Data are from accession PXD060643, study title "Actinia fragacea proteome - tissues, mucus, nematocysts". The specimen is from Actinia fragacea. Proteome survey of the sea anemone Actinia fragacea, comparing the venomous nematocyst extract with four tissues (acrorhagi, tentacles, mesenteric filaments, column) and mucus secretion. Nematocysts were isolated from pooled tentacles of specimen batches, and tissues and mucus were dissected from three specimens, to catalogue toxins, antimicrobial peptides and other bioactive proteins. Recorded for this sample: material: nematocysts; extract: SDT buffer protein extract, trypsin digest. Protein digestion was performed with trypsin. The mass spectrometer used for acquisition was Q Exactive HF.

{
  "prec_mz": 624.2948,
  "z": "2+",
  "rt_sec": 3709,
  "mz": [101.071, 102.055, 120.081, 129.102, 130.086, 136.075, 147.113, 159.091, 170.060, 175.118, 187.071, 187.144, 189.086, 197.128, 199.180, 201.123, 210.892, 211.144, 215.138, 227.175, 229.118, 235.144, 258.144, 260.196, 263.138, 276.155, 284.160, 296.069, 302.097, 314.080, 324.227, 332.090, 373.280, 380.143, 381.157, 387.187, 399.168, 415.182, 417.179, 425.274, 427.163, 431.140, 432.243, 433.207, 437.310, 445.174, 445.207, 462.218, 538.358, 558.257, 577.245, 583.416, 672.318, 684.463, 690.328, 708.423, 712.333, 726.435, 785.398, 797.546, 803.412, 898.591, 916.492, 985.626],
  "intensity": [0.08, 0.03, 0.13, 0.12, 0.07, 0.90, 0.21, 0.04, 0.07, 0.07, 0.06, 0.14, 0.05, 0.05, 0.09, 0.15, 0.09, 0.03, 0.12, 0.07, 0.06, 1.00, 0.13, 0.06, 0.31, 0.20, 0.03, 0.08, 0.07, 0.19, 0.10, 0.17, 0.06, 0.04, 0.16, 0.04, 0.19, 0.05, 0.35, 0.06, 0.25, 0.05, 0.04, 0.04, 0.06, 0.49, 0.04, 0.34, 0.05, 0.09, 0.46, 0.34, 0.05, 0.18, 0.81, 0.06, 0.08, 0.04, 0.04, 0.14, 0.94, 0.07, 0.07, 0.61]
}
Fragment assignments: 147.113 = y1; 276.155 = y2; 462.218 = y4; 577.245 = y5; 690.328 = y6; 803.412 = y7; 916.492 = y8; 332.090 = b3; 445.174 = b4; 558.257 = b5; 129.102 = y1-H2O; 130.086 = y1-NH3; 258.144 = y2-H2O; 387.187 = y3-H2O; 672.318 = y6-H2O; 785.398 = y7-H2O; 314.080 = b3-H2O; 427.163 = b4-H2O; 417.179 = a4; 187.071 = GE internal; 187.144 = TI-CO internal; 189.086 = ST internal; 197.128 = TI-H2O internal; 199.180 = IL-CO internal; 201.123 = LD-CO internal; 215.138 = TI internal; 227.175 = IL internal; 229.118 = LD internal; 302.097 = DGE internal; 415.182 = LDGE internal; 431.140 = DGEE internal; 102.055 = immonium E
Top candidate: C[Pyro-carbamidomethyl]STILLDGEEK
Confidence: likely
Measured neutral mass: 1246.575 Da